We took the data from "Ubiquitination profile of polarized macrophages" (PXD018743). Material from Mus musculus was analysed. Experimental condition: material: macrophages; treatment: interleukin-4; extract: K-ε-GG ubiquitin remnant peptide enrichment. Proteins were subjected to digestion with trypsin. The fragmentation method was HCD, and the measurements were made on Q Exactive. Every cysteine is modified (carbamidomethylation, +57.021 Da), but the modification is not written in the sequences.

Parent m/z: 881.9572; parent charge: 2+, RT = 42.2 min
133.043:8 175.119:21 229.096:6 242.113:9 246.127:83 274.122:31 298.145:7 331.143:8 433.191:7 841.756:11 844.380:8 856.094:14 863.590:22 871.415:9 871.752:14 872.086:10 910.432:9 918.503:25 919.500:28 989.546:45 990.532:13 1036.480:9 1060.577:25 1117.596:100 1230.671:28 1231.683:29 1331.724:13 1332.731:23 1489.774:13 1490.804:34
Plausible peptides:
#1 CIGTTLGAASSK[GG]EVVR 0.99
Modified residues: a diglycine remnant of ubiquitin on K12; Formula: C72H127N23O26S; Calculated monoisotopic mass: 1761.9043 Da; Explained intensity: 67%; Bonds covered: 9 of 15; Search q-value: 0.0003; Precursor neutral mass: 1761.900 Da; Residues whose order the peaks leave open: C1-I2, S10-V15
Marked peaks: a1 at 133.043, y1 at 175.119, a2 at 246.127, b2 at 274.122, b3 at 331.143, y7 at 918.503, y7 13C at 919.500, y8 at 989.546, y9 at 1060.577, y10 at 1117.596, y11 at 1230.671, y11 13C at 1231.683, y12 at 1331.724